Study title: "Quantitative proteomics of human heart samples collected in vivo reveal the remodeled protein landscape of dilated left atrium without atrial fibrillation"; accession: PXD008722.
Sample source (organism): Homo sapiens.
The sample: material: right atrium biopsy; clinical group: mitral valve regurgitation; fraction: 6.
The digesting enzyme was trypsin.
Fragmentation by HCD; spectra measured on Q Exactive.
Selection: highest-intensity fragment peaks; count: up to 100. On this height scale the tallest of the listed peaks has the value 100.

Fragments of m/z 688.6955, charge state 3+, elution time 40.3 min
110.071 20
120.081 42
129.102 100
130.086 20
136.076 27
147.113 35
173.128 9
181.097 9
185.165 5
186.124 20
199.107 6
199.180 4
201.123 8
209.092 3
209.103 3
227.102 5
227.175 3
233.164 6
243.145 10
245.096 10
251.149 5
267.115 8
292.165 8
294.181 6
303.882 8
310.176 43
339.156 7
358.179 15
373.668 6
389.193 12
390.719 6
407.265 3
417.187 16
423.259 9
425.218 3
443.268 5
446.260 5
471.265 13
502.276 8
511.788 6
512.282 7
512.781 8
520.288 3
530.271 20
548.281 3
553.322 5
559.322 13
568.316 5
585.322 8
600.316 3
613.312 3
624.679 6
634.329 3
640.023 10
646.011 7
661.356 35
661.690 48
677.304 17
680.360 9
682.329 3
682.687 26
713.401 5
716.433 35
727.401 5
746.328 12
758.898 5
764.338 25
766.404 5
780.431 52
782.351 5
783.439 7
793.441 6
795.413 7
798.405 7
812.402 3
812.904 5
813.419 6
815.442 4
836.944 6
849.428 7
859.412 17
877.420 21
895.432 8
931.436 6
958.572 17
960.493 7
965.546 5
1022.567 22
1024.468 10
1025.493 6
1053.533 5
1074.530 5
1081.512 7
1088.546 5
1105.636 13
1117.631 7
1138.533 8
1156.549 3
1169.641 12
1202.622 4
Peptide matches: {"EPAHLM(ox)SLFGGKPM(ox)IIYK": "firm"}
Formula: C95H150N22O25S2; Monoisotopic mass: 2063.0584 Da; Error: +3.0 ppm; Intensity explained: 68%; Backbone bonds with an ion: 12 of 17; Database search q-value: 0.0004; Organism: Homo sapiens; Neutral mass: 2063.065 Da; Stretches of unproven order: E1-P2, A3-H4, M6-S7, P13-I15
Peak annotations: 129.102 = y1-H2O | 780.431 = y6 | 310.176 = y2 | 120.081 = immonium F | 147.113 = y1 | 716.433 = y6-CH4SO | 136.076 = immonium Y | 682.687 = p-H2O+++ | 764.338 = b7-H2O | 1022.567 = y9 | 877.420 = b8-H2O | 130.086 = y1-NH3 | 110.071 = immonium H | 530.271 = b5-H2O | 186.124 = int GK | 677.304 = b6-H2O | 958.572 = y9-CH4SO | 417.187 = b4-H2O | 358.179 = int PM(ox)I | 1105.636 = y10-CH4SO | 471.265 = int PM(ox)II | 1169.641 = y10 | 243.145 = int GGK | 245.096 = int PM(ox) | 173.128 = int SL-CO | 423.259 = y3 | 585.322 = y10++ | 895.432 = b8 | 292.165 = y2-H2O | 201.123 = int SL | 1138.533 = b11-H2O | 783.439 = y14-CH4SO++ | 339.156 = b6-H2O++ | 1081.512 = b10-H2O | 511.788 = y9++ | 390.719 = y6++ | 199.107 = a2 | 965.546 = y8 | 812.904 = b15-H2O++ M+1 | 227.102 = b2 | 553.322 = y10-CH4SO++ | 758.898 = y13++ | 251.149 = int HL | 782.351 = b7 | 199.180 = int II-CO | 815.442 = y14++ | 1156.549 = b11 | 227.175 = int II | 209.103 = int AH | 520.288 = a5 | 812.402 = b15-H2O++ | 634.329 = int PM(ox)IIY | 209.092 = b2-H2O | 548.281 = b5